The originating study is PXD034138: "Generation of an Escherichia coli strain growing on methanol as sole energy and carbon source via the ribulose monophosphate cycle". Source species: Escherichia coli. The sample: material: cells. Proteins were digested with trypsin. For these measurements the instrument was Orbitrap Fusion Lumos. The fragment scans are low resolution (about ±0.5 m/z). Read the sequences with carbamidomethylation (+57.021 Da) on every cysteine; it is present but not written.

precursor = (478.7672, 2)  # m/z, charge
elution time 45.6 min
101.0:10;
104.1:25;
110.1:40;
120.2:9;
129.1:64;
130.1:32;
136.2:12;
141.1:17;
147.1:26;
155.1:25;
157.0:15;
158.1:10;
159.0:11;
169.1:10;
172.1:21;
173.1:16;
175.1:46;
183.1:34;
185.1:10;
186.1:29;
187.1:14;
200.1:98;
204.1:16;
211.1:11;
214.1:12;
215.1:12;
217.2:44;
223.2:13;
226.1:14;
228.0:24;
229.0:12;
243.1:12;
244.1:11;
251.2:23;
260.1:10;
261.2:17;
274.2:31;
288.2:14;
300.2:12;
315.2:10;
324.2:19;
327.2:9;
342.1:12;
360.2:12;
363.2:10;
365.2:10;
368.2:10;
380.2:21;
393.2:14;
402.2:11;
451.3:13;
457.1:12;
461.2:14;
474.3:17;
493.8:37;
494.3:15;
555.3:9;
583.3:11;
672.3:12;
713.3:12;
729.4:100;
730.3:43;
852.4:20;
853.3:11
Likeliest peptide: NLGGNVNIR (confidence 99%)
Molecular formula: C39H69N15O13 | Monoisotopic mass: 955.5199 Da | Share of listed intensity explained: 34% | Observed mass: 955.520 Da
Assignments: 175.1 y1; 288.2 y2; 402.2 y3; 251.2 y4 2+; 672.3 y6; 729.4 y7; 365.2 y7 2+; 228.0 b2; 342.1 b4; 555.3 b6; 157.0 y1-H2O; 211.1 b2-NH3; 324.2 b4-H2O; 200.1 a2; 730.3 y7 isotope